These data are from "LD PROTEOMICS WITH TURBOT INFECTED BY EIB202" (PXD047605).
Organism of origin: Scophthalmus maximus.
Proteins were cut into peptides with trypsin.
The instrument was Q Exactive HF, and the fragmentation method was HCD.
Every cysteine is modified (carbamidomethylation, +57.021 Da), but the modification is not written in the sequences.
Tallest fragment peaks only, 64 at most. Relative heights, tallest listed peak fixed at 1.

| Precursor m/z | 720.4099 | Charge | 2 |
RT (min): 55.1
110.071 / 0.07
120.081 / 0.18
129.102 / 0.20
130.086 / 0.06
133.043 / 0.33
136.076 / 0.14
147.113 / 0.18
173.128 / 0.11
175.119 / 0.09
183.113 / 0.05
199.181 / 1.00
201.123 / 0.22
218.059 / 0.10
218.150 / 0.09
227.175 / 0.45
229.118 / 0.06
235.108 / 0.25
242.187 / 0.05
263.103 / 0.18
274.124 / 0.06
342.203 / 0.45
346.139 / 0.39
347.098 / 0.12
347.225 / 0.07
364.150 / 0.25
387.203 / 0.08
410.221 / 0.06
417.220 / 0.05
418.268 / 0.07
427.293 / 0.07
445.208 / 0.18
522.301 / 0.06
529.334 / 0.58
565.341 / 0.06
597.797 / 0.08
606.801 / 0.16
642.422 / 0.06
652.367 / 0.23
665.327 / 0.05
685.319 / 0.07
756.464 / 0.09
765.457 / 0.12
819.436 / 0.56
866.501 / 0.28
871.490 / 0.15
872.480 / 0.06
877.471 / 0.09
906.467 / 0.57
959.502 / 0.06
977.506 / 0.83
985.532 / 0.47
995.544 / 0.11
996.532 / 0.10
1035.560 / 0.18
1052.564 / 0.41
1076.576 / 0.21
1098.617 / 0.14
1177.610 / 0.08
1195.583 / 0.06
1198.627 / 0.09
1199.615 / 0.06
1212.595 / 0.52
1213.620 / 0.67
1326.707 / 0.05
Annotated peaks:
y1 +K: 147.11
y2 +A: 218.15
y5 +PTL: 529.33
y6 +I: 642.42
y7 +N: 756.46
y8 +D: 871.49
y9 +N: 985.53
y10 +I: 1098.62
b2 +LL: 227.18
b3 +D: 342.20
y1-H2O: 129.10
y1-NH3: 130.09
y2-NH3: 201.12
a2: 199.18
Putative IDs:
- LLDINDNIPTLAK | almost certain
Modifications: none; Chemical formula: C64H110N16O21; Precursor error: +1.5 ppm; Intensity explained: 32%
Further peaks fit a co-eluting peptide: DFTVASPAEFVTR (2+), giving y1 175.12, b2 263.10, b3 364.15, y4 522.30, y7 819.44, y8 906.47, y9 977.51, y10 1076.58